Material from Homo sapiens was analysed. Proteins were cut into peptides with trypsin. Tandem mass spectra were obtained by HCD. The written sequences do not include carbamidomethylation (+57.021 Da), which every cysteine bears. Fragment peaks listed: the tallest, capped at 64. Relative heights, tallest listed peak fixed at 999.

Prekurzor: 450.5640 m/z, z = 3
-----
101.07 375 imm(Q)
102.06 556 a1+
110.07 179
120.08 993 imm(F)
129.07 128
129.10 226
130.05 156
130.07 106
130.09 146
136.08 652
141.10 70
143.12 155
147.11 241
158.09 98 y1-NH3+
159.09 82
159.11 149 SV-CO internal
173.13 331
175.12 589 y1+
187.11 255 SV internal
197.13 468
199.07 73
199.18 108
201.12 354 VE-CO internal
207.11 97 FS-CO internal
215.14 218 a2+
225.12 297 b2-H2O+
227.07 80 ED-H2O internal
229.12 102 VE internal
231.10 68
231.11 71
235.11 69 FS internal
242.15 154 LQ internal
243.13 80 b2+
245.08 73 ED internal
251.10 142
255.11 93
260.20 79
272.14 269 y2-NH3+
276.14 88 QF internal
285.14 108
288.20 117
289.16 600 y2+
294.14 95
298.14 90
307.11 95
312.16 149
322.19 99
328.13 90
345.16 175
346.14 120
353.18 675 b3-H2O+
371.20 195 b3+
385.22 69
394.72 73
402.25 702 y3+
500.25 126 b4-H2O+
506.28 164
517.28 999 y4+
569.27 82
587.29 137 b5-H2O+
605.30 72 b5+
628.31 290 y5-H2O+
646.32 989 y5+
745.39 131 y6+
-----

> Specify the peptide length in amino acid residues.
Residue count: 11.

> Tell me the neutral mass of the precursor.
Take the m/z, subtract 1.00728, multiply what remains by 3, and you get 1348.670 Da.

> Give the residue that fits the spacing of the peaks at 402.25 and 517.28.
Taking the difference yields 115.03, in agreement with aspartate (D), residue mass 115.03.

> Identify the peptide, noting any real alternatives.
{"ELQFSVEDINR": "secure, 99%"}

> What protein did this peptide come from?
Ankyrin-1 (ANK1, P16157), residues 1424 to 1434.

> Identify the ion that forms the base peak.
Ion y4+ is the peak at m/z 517.28: the last 4 residues (DINR), charge 1+.

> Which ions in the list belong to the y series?
y1, y2, y3, y4, y5 and y6.

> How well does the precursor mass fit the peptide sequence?
The theoretical m/z is 450.5614, which gives an error of +5.8 ppm.